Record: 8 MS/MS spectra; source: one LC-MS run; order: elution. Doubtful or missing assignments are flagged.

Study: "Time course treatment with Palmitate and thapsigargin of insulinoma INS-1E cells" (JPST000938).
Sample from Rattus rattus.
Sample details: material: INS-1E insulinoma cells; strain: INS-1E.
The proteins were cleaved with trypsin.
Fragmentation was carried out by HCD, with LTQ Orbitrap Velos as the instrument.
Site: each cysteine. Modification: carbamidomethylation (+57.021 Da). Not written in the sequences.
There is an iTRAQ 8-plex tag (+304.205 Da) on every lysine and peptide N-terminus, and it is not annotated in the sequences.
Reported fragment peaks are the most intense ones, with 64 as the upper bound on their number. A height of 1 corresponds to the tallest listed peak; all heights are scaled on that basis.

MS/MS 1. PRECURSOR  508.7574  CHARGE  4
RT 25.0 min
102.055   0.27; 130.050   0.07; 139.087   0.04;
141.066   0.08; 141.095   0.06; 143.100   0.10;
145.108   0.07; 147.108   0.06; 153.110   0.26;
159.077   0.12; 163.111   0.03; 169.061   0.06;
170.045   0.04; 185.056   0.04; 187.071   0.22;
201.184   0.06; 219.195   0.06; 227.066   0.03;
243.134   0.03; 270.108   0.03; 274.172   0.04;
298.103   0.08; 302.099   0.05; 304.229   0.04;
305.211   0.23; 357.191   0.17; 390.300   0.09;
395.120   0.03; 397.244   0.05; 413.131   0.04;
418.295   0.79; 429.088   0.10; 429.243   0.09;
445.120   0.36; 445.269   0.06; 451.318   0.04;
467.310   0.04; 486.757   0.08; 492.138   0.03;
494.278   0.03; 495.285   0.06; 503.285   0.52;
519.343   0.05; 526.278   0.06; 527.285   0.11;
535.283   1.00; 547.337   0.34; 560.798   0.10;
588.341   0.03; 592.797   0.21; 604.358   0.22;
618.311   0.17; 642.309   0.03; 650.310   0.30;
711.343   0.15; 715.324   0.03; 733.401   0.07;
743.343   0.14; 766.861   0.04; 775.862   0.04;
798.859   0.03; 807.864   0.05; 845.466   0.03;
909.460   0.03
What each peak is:
102.055 Imm-E
159.077 int. EG-CO
169.061 int. EG-H2O
187.071 int. EG
302.099 int. GED
305.211 whole tag
357.191 y6+++
390.300 a1+
418.295 b1+
429.243 y4++
451.318 y1+
486.757 y5++
519.343 a2+
526.278 y6-H2O++
535.283 y6++
547.337 b2+
592.797 y7++
604.358 b3+
650.310 y8++
733.401 b4+
743.343 y10++
798.859 y11-H2O++
807.864 y11++
Peptide call: LEGEDDPDRSM[Dioxidation]K - strong
Chemical formula: C69[13C]14H138N22[15N]2O32S
Theoretical neutral mass: 2031.0040 Da
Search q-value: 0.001
Protein match: Chromogranin-A (Chga, P10354)
Residues: 377-388

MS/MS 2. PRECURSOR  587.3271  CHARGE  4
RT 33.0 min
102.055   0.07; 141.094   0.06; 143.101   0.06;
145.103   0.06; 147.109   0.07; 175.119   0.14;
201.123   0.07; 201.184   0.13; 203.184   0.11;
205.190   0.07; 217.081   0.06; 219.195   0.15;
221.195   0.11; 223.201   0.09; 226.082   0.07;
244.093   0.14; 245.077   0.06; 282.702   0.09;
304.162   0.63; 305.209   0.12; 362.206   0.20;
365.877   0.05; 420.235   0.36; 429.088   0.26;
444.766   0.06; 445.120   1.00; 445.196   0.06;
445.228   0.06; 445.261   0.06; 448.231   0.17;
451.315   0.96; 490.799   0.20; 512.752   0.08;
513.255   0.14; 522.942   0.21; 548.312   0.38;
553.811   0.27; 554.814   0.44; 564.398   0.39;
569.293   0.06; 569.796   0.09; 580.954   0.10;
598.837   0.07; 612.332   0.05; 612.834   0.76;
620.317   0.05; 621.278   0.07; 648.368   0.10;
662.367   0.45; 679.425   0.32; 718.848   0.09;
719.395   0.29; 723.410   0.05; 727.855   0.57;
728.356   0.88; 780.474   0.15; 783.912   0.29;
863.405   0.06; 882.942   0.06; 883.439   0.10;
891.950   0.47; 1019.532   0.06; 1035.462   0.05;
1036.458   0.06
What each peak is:
102.055 Imm-E
217.081 int. TD
226.082 int. NE-H2O
244.093 int. NE
245.077 int. DE
282.702 y2++
305.209 whole tag
420.235 b1+
451.315 y1+
490.799 b3++
564.398 y2+
612.834 b5++
662.367 b6++
679.425 y3+
719.395 b7++
780.474 y4+
783.912 b8++
882.942 b10-H2O++
883.439 b10-NH3++
891.950 b10++
Peptide call: N[Deamidated]QKDEVNETDLK - very strong
Chemical formula: C79[13C]21H168N25[15N]3O35
Theoretical neutral mass: 2345.2842 Da
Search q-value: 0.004
Protein match: Amino acid transporter heavy chain SLC3A2 (Slc3a2, Q794F9)
Residues: 160-171

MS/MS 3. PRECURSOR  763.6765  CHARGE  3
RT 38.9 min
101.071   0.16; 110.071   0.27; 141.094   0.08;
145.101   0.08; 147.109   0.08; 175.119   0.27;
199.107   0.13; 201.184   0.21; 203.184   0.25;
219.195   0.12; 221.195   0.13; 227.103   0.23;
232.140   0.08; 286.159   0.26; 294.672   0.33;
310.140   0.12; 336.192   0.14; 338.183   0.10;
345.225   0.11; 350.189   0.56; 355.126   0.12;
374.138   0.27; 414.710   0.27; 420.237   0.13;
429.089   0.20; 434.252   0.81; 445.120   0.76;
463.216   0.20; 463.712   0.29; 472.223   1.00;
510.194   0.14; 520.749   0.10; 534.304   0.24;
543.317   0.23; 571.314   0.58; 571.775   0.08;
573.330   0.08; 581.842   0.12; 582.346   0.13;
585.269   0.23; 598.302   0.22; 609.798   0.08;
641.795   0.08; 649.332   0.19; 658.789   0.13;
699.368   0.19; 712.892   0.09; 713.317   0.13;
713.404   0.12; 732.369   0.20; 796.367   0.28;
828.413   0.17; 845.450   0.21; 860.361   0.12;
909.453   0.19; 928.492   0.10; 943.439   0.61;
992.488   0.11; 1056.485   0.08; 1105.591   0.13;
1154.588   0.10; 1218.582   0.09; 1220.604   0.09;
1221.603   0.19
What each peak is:
101.071 Imm-Q
110.071 Imm-H
175.119 y1+
199.107 int. PE-CO
227.103 int. PE
286.159 b2++
338.183 y2+
350.189 b3++
414.710 b4++
434.252 b1+
463.216 b5-H2O++
463.712 b5-NH3++
472.223 b5++
510.194 int. HQED
520.749 b6++
534.304 y4-CH4SO+
543.317 a2+
571.314 b2+
585.269 b7++
598.302 y4+
641.795 b8-H2O++
649.332 y5-CH4SO+
699.368 b3+
713.317 y5+
828.413 b4+
943.439 b5+
1056.485 y8-CH4SO+
Peptide call: EHQEDPEMLM[Dioxidation]DLM[Oxidation]YR - weak or EHQEDPEM[Oxidation]LMDLM[Dioxidation]YR - very weak or EHQEDPEM[Oxidation]LM[Dioxidation]DLMYR - very weak
Protein match: Dedicator of cytokinesis 6 (Dock6, A0A8I6ANH8)
Residues: 1640-1654

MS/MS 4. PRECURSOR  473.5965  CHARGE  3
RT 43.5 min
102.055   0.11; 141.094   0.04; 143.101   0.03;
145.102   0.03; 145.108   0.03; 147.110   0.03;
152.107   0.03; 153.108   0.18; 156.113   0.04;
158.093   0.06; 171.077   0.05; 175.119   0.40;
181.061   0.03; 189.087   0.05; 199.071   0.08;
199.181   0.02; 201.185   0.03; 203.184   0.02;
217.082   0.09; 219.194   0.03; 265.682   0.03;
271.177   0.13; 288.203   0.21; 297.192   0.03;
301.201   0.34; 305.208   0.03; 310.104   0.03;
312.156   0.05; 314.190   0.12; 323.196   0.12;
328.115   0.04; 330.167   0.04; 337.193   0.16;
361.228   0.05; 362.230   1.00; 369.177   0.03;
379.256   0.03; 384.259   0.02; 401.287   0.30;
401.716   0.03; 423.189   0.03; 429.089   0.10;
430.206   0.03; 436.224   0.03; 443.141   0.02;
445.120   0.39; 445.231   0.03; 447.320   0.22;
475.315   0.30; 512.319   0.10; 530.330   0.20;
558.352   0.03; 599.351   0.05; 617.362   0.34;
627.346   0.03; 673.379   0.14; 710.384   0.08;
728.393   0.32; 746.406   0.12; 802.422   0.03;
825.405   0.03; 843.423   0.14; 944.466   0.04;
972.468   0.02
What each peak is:
102.055 Imm-E
158.093 y1-NH3+
171.077 int. TD[Dehydrated]-CO
175.119 y1+
181.061 int. TD[Dehydrated]-H2O
189.087 int. ES-CO
199.071 int. TD[Dehydrated]
217.082 int. ES
271.177 y2-NH3+
288.203 y2+
305.208 whole tag
310.104 int. TD[Dehydrated]E-H2O
312.156 int. LTD[Dehydrated]
328.115 int. TD[Dehydrated]E
330.167 int. SEI
362.230 b1+
384.259 y3-NH3+
401.287 y3+
443.141 int. D[Dehydrated]ESE
447.320 a2+
475.315 b2+
512.319 y4-H2O+
530.330 y4+
558.352 b3-H2O+
599.351 y5-H2O+
617.362 y5+
673.379 b4+
728.393 y6-H2O+
746.406 y6+
802.422 b5+
825.405 y7-H2O+
843.423 y7+
944.466 y8+
Peptide call: GLTD[Dehydrated]ESEILR - moderate or GLT[Dehydrated]DESEILR - very weak or GLTDE[Dehydrated]SEILR - very weak
Protein match: HID1 domain containing (Hid1, D4A0C3)
Residues: 716-725

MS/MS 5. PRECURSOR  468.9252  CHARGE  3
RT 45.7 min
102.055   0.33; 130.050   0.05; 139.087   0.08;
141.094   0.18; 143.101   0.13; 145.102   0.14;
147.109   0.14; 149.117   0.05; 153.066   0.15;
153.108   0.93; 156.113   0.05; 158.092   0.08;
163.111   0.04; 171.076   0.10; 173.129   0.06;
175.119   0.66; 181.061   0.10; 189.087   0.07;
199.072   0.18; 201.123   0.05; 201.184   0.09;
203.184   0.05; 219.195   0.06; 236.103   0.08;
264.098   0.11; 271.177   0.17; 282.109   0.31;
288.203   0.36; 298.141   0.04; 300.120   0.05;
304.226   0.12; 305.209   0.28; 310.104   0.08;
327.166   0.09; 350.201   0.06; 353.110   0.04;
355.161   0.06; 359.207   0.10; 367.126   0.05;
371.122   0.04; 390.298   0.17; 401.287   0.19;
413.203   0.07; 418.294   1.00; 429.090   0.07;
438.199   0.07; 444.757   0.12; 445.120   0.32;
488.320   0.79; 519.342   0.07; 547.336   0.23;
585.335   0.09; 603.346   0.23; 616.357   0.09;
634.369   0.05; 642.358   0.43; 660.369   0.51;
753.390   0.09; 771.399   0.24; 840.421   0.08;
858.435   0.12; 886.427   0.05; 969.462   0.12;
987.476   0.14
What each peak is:
102.055 Imm-E
158.092 y1-NH3+
171.076 int. SE[Dehydrated]-CO
173.129 int. SL-CO
175.119 y1+
181.061 int. SE[Dehydrated]-H2O
199.072 int. SE[Dehydrated]
201.123 int. SL
271.177 y2-NH3+
288.203 y2+
305.209 whole tag
371.122 int. SE[Dehydrated]GD
390.298 a1+
401.287 y3+
418.294 b1+
488.320 y4+
519.342 a2+
547.336 b2+
585.335 y5-H2O+
603.346 y5+
616.357 b3-H2O+
634.369 b3+
642.358 y6-H2O+
660.369 y6+
753.390 y7-H2O+
771.399 y7+
840.421 y8-H2O+
858.435 y8+
969.462 y9-H2O+
987.476 y9+
Peptide call: LESE[Dehydrated]GDSLLR - weak or LESEGD[Dehydrated]SLLR - very weak
Protein match: Protein transport protein Sec31A (Sec31a, Q9Z2Q1)
Residues: 676-685

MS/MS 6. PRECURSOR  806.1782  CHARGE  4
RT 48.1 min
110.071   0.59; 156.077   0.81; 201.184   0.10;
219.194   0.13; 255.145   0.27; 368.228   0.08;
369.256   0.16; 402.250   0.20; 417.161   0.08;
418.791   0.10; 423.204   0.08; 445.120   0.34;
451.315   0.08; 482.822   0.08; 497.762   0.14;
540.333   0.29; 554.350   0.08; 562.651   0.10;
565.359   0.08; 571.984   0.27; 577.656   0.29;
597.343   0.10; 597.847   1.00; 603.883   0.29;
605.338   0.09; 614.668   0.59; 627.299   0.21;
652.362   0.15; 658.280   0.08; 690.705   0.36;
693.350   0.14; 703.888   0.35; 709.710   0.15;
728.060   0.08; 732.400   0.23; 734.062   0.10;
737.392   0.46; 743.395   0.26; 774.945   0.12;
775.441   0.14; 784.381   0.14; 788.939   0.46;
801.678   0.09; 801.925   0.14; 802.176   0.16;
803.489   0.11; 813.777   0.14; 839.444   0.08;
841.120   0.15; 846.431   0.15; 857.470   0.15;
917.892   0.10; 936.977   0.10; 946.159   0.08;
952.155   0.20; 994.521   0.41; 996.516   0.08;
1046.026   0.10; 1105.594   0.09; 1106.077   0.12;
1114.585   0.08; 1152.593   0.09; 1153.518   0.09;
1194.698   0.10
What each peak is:
110.071 Imm-H
156.077 y1+
255.145 y2+
368.228 y3+
369.256 b1++
417.161 int. TAED
418.791 b2++
423.204 int. DGLH
482.822 b3++
497.762 y9++
540.333 b4++
571.984 b10+++
597.847 b5++
614.668 b11+++
627.299 int. PLTAED
652.362 b12+++
690.705 b13+++
703.888 b7++
709.710 b14+++
732.400 b8++
743.395 b15+++
784.381 y7+
788.939 b9++
801.678 parent-H2O++++
801.925 parent-NH3++++
802.176 parent-NH3++++ iso1
857.470 b10++
952.155 b21+++
994.521 y9+
1105.594 b15-H2O++
1106.077 b15-NH3++
1114.585 b15++
1152.593 y11+
1194.698 b5+
Peptide call: KVQDDPDGLHQLDGTPLTAEDIVH - very strong
Chemical formula: C126[13C]14H225N37[15N]2O47
Theoretical neutral mass: 3220.6825 Da
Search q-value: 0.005
Protein match: Secretogranin-3 (Scg3, P47868)
Residues: 133-156

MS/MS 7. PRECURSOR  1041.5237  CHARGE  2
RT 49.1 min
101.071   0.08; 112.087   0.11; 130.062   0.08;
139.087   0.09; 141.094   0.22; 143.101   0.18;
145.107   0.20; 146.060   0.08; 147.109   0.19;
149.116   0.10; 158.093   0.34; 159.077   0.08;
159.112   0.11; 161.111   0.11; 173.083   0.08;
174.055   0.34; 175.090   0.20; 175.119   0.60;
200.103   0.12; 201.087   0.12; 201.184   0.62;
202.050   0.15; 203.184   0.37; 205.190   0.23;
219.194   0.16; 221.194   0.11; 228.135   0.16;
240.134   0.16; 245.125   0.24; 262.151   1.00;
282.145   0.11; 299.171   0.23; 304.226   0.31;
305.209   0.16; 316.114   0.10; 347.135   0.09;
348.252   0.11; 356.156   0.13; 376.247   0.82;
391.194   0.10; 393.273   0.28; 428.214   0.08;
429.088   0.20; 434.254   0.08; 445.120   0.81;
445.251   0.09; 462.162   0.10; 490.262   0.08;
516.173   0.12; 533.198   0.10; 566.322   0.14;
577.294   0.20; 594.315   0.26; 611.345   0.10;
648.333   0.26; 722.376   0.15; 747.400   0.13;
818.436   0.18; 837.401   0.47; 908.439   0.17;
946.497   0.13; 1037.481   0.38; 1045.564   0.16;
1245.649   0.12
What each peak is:
101.071 Imm-Q
112.087 Imm-R-NH3
158.093 y1-NH3+
159.077 int. AS
175.119 y1+
200.103 int. QA
201.087 int. AE
228.135 int. VQ
245.125 y2-NH3+
262.151 y2+
299.171 int. VQA
305.209 whole tag
316.114 int. DAE
347.135 int. W[Dioxidation]Q
348.252 a1+
376.247 b1+
391.194 y3+
428.214 int. AEVQ
462.162 int. W[Dioxidation]QD
490.262 y4+
533.198 int. W[Dioxidation]QDA
566.322 a2+
577.294 y5+
594.315 b2+
648.333 y6+
722.376 b3+
747.400 y7+
818.436 y8+
837.401 b4+
908.439 b5+
946.497 y9+
1037.481 b6+
1045.564 y10+
1245.649 y12+
Peptide call: AW[Dioxidation]QDAEVQAVASVESR - strong
Chemical formula: C81[13C]7H140N25[15N]O32
Theoretical neutral mass: 2081.0332 Da
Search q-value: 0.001
Protein match: GPRIN family member 3 (Gprin3, A0ABK0LZG4)
Residues: 361-376

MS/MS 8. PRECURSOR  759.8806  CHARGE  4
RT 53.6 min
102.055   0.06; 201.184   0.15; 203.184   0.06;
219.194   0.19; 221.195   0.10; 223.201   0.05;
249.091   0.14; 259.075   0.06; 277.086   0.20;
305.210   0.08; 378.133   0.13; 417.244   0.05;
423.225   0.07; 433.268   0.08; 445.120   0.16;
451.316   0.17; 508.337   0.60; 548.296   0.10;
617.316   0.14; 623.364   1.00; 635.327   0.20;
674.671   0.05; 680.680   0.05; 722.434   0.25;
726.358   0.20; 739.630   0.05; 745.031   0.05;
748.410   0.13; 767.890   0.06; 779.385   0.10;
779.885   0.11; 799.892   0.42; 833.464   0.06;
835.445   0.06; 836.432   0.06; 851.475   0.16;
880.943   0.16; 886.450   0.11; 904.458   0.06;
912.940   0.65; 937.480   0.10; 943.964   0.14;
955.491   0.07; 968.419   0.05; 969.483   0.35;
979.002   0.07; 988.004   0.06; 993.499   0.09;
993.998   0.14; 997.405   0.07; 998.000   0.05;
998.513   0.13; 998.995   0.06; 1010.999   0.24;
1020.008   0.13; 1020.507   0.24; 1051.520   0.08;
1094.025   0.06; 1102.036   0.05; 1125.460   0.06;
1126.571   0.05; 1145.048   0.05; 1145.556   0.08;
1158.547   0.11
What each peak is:
102.055 Imm-E
305.210 whole tag
417.244 y3+
433.268 b1+
548.296 b2+
617.316 b3-H2O+
635.327 b3+
748.410 b4+
779.385 y9++
779.885 y9++ iso1
835.445 b5+
886.450 y11++
904.458 b6-H2O+
943.964 y12++
993.499 y13++
993.998 y13++ iso1
997.405 y7+
1051.520 b7+
1125.460 y8+
1145.048 y16++
1145.556 y16++ iso1
Peptide call: QDSLSSEVDTLKQSCW[Dioxidation]DLER - strong
Chemical formula: C113[13C]14H206N34[15N]2O47S
Theoretical neutral mass: 3035.4967 Da
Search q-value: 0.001
Protein match: Golgin A3 (Golga3, D3ZLD5)
Residues: 459-478